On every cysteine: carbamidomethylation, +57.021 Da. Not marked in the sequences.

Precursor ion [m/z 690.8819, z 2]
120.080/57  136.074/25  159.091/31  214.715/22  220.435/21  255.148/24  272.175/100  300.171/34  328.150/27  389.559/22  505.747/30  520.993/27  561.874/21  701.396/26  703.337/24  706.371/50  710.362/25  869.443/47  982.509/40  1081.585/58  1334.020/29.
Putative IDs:
1. WIVIYPAYIDK | fairly high, 90%
Modified residues: none | Precursor error: +0.2 ppm | Explained intensity: 52% | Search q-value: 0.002 | From protein: Probable signal recognition particle 19 kDa protein (F37F2.2, O61749) | Residues: 15-25 | Organism: Caenorhabditis elegans | Order not shown by the fragments: W1-I2, P6-K11
Peak labels:
120.080/57(n/a)  136.074/25(Imm-Y)  159.091/31(Imm-W)  214.715/22(n/a)  220.435/21(n/a)  255.148/24(n/a)  272.175/100(a2)  300.171/34(b2)  328.150/27(n/a)  389.559/22(n/a)  505.747/30(n/a)  520.993/27(n/a)  561.874/21(n/a)  701.396/26(n/a)  703.337/24(n/a)  706.371/50(y6)  710.362/25(n/a)  869.443/47(y7)  982.509/40(y8)  1081.585/58(y9)  1334.020/29(n/a).

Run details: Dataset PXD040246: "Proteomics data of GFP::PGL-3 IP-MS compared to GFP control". Species: Caenorhabditis elegans. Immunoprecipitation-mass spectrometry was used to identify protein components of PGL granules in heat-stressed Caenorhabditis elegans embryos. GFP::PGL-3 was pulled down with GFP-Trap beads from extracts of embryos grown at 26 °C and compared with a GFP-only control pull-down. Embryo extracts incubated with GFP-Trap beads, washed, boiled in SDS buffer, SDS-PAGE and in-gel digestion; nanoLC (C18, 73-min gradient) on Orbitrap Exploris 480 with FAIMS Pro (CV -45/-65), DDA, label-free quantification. Recorded for this sample: material: embryos; treatment: heat stress (26 °C); extract: GFP-Trap immunoprecipitation. Proteins were digested with trypsin. Fragment spectra were generated by HCD and measured on Orbitrap Exploris 480.